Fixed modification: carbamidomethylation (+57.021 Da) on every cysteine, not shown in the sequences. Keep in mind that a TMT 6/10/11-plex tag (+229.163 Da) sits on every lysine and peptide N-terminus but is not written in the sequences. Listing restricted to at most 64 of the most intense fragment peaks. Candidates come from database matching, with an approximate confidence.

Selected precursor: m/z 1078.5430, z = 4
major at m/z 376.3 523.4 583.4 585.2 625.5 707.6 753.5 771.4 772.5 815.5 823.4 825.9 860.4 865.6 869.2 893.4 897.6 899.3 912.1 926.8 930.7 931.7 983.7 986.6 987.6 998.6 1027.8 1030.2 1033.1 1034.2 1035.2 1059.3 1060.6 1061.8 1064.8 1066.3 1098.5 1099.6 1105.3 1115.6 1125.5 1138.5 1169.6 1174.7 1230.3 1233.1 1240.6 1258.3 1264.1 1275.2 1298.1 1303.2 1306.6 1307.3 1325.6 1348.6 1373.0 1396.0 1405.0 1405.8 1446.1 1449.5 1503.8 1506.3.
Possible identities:
#1 EALKDEYDDLSDLTAAQQETLSDWESQFTFK (very high, 99%)
Modifications: only the fixed ones | Calculated monoisotopic mass: 4310.1363 Da | Cleavages seen: 16 of 30 | Source protein: Membrane-associated progesterone receptor component 1 (PGRMC1, O00264) | Protein positions: 133-163 | Observed mass: 4310.143 Da
Interpreted peaks: 376.3 [y1], 523.4 [y2], 771.4 [y4], 772.5 [y4 isotope], 825.9 [b10++], 899.3 [y5], 983.7 [b13++], 986.6 [y6], 987.6 [y6 isotope], 998.6 [b5-NH3], 1034.2 [b14++], 1060.6 [b15-H2O++], 1105.3 [b16++], 1115.6 [y7], 1169.6 [b17++], 1230.3 [y19++], 1233.1 [b18++], 1298.1 [b19++], 1348.6 [b20++], 1405.0 [b21++], 1503.8 [y10]

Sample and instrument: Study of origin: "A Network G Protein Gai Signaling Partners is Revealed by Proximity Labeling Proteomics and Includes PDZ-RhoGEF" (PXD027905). Sampled organism(s): Homo sapiens. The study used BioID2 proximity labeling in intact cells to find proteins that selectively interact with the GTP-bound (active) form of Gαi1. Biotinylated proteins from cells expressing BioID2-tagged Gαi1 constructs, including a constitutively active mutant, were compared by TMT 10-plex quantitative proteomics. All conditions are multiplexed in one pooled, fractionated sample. The proteins were cleaved with trypsin. Mass spectrometer: Orbitrap Fusion. Fragmentation method: CID. Fragment masses are of low resolution, good to about 0.5 m/z.